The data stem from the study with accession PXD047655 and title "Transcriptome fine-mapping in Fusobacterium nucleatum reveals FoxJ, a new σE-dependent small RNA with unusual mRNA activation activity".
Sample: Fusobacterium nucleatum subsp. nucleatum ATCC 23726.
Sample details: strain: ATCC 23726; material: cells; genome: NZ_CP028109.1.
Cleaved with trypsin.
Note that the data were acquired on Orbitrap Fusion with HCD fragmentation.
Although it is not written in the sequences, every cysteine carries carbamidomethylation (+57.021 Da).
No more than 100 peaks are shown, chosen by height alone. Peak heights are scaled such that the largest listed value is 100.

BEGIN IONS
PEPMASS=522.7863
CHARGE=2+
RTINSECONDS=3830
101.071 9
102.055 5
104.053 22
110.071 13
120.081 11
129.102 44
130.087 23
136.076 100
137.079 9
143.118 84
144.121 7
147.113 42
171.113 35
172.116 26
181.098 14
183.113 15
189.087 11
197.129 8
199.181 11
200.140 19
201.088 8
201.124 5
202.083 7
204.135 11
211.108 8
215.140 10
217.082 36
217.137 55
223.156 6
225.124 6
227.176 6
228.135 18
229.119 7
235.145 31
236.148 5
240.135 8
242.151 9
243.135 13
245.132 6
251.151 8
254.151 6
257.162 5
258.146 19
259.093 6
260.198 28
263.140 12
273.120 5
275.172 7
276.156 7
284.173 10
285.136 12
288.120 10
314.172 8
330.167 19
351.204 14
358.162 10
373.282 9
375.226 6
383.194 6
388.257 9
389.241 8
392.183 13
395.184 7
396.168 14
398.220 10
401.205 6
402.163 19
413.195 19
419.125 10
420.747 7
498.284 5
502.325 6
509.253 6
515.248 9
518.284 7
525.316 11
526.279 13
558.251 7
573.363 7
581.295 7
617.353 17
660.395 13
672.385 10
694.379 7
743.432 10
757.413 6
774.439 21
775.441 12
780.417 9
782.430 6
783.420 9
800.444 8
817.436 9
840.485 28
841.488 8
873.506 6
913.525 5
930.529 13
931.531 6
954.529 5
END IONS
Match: MLQFHIQK (confidence 0.99)
Mass error: -0.5 ppm
Order not shown by the fragments: none
Assigned peaks:
a2 217.137
y1-H2O 129.102
y1 147.113
y1-NH3 130.087
M immonium 104.053
y2-NH3 258.146
H immonium 110.071
F immonium 120.081
y4 525.316
y5 672.385
Q immonium 101.071
y6-NH3 783.420
y3 388.257
y6 800.444
y2 275.172
b2 245.132
y7 913.525
y2-H2O 257.162
Probably mixed in: LGVNSAEIIK (2+), giving b2 171.113, y2 260.198, y3 373.282, y4 502.325, y5 573.363, y6 660.395, y7 774.439, y8 873.506, y9 930.529